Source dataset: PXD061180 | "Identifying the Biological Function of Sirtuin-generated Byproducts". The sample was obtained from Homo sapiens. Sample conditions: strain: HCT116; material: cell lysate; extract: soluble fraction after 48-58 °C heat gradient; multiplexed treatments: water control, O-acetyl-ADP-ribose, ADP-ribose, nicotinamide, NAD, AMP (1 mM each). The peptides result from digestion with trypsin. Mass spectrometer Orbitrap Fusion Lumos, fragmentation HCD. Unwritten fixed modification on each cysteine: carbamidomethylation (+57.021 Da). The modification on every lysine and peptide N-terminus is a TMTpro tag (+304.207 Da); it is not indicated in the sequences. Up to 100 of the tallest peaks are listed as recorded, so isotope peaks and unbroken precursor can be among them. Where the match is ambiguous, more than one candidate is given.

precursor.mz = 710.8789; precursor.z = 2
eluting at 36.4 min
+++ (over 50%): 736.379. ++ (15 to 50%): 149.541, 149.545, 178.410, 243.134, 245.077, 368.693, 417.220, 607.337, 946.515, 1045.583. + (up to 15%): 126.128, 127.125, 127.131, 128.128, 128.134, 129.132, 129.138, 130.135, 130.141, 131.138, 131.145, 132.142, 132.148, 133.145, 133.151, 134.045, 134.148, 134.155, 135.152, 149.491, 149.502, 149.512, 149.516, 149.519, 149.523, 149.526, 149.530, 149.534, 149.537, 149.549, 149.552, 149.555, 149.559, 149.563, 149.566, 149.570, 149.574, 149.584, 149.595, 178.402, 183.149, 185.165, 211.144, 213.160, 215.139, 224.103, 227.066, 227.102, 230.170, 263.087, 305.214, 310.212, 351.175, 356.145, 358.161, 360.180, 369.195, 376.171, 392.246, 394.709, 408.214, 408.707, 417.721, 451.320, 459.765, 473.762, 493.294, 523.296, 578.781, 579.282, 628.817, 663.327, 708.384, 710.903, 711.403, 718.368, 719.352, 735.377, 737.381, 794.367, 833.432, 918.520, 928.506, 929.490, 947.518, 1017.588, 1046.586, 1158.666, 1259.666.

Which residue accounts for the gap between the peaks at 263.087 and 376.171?
Peak-to-peak difference 113.084; matches leucine or isoleucine (L/I), residue mass 113.084.

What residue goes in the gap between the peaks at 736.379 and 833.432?
The separation is 97.053, consistent with proline (P) at residue mass 97.053.

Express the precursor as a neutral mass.
The m/z less the proton mass (1.00728), all multiplied by 2, is 1419.743 Da.

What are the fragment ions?
263.087 y2 +ED, 376.171 y3 +L, 392.246 b1 +S, 493.294 b2 +T, 607.337 b3 +N, 736.379 b4 +E, 833.432 b5 +P, 946.515 b6 +I, 1045.583 b7 +V, 1158.666 b8 +L, 245.077 y2-H2O, 358.161 y3-H2O, 718.368 b4-H2O, 719.352 b4-NH3, 928.506 b6-H2O, 929.490 b6-NH3, 708.384 a4, 918.520 a6, 1017.588 a7, 183.149 internal PI-CO, 185.165 internal IV-CO, 211.144 internal PI, 213.160 internal IV, 215.139 internal LE-CO, 227.102 internal EP, 243.134 internal LE, 310.212 internal PIV, 305.214 intact tag, 126.128 reporter, 127.125 reporter, 127.131 reporter, 128.128 reporter, 128.134 reporter, 129.132 reporter, 129.138 reporter, 130.135 reporter, 130.141 reporter, 131.138 reporter, 131.145 reporter, 132.142 reporter, 132.148 reporter, 133.145 reporter, 133.151 reporter, 134.148 reporter, 134.155 reporter, 135.152 reporter, 737.381 b4 isotope, 947.518 b6 isotope, 1046.586 b7 isotope

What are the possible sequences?
STNEPIVLED (0.99)

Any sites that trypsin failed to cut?
No, none.

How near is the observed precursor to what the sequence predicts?
With a calculated m/z of 710.8782, the error comes to +1.0 ppm.

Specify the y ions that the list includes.
y2 and y3.

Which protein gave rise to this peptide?
Metastasis-associated protein MTA2 (MTA2, O94776), residues 659 to 668.